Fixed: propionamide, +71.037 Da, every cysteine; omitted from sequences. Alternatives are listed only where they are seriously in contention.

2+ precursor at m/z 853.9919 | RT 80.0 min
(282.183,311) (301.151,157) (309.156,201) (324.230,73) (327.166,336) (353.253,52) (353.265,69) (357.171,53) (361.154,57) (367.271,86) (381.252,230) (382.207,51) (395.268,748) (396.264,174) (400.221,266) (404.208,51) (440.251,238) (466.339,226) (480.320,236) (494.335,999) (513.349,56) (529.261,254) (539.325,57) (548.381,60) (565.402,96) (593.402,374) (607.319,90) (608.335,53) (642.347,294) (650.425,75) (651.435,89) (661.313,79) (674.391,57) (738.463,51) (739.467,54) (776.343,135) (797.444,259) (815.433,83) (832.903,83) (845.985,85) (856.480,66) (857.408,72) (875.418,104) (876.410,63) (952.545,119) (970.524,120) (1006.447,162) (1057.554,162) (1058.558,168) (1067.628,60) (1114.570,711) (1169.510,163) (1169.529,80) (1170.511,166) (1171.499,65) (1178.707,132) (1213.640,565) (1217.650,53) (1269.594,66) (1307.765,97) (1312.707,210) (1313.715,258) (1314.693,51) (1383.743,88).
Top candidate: LPLAVVGSNTIIEVN(-nh3)GK (75%)
Observed mass: 1705.969 Da
Annotation:
  282.183 internal PLA
  301.151 y3
  324.230 b3
  367.271 a4
  381.252 internal PLAV
  382.207 y4-H2O
  395.268 b4
  400.221 y4
  466.339 a5
  480.320 internal PLAVV
  494.335 b5
  529.261 y5
  593.402 b6
  607.319 y12^2
  642.347 y6
  650.425 b7
  797.444 y16^2
  856.480 y8
  952.545 b10
  970.524 y9
  1057.554 y10
  1058.558 y10 13C
  1114.570 y11
  1178.707 b12
  1213.640 y12
  1307.765 b13
  1312.707 y13
  1313.715 y13 13C
  1383.743 y14

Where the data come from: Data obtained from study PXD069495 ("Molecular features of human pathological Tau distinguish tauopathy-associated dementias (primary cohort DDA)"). Material from Homo sapiens was analysed. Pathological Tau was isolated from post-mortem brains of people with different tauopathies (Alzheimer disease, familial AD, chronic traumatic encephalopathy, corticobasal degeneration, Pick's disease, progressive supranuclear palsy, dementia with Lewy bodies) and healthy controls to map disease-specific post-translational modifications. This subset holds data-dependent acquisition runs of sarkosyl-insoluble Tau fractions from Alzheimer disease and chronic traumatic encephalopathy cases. The sample: material: cerebral cortex; clinical group: chronic traumatic encephalopathy; extract: sarkosyl-insoluble fraction. Protein digestion was performed with trypsin. Mass spectrometer used: timsTOF Pro.